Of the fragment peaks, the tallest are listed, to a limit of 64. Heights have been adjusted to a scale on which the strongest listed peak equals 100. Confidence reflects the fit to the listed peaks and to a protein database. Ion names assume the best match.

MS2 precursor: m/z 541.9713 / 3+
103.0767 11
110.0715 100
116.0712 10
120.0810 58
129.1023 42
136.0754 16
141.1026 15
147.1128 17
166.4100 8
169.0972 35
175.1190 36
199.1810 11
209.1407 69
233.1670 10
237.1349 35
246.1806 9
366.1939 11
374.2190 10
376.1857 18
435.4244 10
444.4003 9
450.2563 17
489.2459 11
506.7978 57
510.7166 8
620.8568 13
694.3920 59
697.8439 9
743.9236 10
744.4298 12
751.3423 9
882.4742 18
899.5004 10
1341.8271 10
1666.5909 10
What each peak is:
110.0715: H immonium
209.1407: a2
694.3920: y11^2
120.0810: F immonium
506.7978: y8^2
175.1190: y1
237.1349: b2
376.1857: internal FID
882.4742: y7-NH3
450.2563: y7^2
620.8568: y10^2
744.4298: y12^2 M+1
366.1939: b3-H2O
743.9236: y12^2
899.5004: y7
Shortlist:
* HVFIDLPTLQERR (99%)
Mods: none
Molecular formula: C73H118N22O20
Monoisotopic mass: 1622.8893 Da
Precursor mass error: +1.7 ppm
Matched intensity: 66%
Cleavages seen: 6 of 12
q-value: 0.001
Order not fixed by the main ion series: I4-D5, P7-R12

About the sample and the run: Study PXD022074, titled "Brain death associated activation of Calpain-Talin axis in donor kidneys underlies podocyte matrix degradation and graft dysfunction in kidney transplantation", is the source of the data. The sample was obtained from Homo sapiens. Recorded for this sample: run type: fraction series; material: kidney cortex biopsy, pooled; fraction: gel slice 10. The peptides result from digestion with trypsin. MS instrument: Q Exactive HF.